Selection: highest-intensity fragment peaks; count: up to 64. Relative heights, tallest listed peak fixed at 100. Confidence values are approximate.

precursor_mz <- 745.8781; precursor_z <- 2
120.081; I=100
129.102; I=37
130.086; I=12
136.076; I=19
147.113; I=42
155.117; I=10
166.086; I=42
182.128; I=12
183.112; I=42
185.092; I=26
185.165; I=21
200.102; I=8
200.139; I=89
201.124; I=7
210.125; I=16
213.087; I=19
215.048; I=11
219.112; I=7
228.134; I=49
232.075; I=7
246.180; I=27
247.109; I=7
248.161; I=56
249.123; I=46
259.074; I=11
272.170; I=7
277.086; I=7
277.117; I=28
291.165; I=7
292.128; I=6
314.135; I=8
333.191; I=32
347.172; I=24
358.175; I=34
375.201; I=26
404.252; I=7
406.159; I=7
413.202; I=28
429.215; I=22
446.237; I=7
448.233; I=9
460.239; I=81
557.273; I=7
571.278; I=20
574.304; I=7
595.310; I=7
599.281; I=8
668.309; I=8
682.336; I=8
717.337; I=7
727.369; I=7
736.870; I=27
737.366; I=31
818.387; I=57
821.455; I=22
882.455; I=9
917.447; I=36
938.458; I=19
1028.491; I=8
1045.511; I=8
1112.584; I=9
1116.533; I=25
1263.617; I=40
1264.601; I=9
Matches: {"QVFAQVTEQPDTK": "confident, 99%"}
Molecular formula: C65H103N17O23
Bonds covered: 9 of 12
Source protein: Calponin-homology (CH) domain-containing protein (TRIADDRAFT_62084, B3SCS9)
Protein positions: 3365-3377
Fragment assignments:
- y(1), 147.113
- y(2), 248.161
- y(4), 460.239
- y(6), 717.337
- y(7), 818.387
- y(8), 917.447
- y(9), 1045.511
- y(10), 1116.533
- y(11), 1263.617
- b(2), 228.134
- b(3), 375.201
- b(4), 446.237
- b(5), 574.304
- y(1)-H2O, 129.102
- y(1)-NH3, 130.086
- y(5)-NH3, 571.278
- y(9)-NH3, 1028.491
- b(2)-H2O, 210.125
- b(3)-NH3, 358.175
- b(4)-NH3, 429.215
- b(5)-NH3, 557.273
- a(2), 200.139
- precursor-H2O 2+, 736.870
- precursor-NH3 2+, 737.366
- int(VT-H2O), 183.112
- int(PD-CO), 185.092
- int(AQ), 200.102
- int(VT), 201.124
- int(PD), 213.087
- int(FA), 219.112
- int(PDT), 314.135
- int(FAQ), 347.172
- imm(F), 120.081

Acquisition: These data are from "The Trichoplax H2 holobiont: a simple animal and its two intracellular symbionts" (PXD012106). The sample was prepared from Trichoplax sp. H2. Conditions of this sample: material: whole animals. Proteolysis: trypsin. These are HCD spectra acquired on Q Exactive.